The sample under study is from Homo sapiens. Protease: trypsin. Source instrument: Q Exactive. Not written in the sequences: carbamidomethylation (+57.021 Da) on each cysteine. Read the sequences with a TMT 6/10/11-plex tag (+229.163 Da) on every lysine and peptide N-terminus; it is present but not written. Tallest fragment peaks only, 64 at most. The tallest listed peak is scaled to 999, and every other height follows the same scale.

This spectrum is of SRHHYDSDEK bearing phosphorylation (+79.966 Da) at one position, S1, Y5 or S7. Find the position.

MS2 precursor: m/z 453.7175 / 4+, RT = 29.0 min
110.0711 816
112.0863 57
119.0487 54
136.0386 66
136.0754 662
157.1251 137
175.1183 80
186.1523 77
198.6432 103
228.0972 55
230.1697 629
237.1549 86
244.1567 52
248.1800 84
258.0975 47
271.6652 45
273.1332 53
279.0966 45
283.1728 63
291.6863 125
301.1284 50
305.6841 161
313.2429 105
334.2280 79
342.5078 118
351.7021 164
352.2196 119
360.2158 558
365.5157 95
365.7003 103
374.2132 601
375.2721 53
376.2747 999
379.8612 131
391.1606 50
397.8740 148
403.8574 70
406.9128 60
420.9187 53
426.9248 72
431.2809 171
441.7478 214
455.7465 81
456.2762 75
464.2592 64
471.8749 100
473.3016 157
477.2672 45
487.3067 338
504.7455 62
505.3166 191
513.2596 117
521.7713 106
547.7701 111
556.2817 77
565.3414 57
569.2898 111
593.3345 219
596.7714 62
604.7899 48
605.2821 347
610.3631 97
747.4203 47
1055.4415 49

The ion evidence from b6+++ at 342.5078, b5++ at 455.7465 and b6++ at 513.2596 matches a modified S7 and not a modification on Y5. With the modification on S7 there is a fit to b3++ at 305.6841, b4++ at 374.2132 and b2 at 473.3016; with it on S1 there is not. The peptide is SRHHYDS[+79.9663]DEK; the site is S7.

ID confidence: very high
Peak annotations: 376.2747 -> y1; 110.0711 -> imm H; 136.0754 -> imm Y; 230.1697 -> intact tag; 374.2132 -> b4++; 605.2821 -> b8-H3PO4++; 487.3067 -> y2-H2O; 593.3345 -> b3-NH3; 505.3166 -> y2; 305.6841 -> b3++; 473.3016 -> b2; 342.5078 -> b6+++; 513.2596 -> b6++; 547.7701 -> b7-H3PO4++; 365.7003 -> b4-NH3++; 610.3631 -> b3; 237.1549 -> b2++; 455.7465 -> b5++; 456.2762 -> b2-NH3; 504.7455 -> b6-NH3++; 112.0863 -> imm R-NH3; 273.1332 -> int. HY-CO; 244.1567 -> y2-H2O++; 301.1284 -> int. HY; 747.4203 -> b4; 279.0966 -> int. YD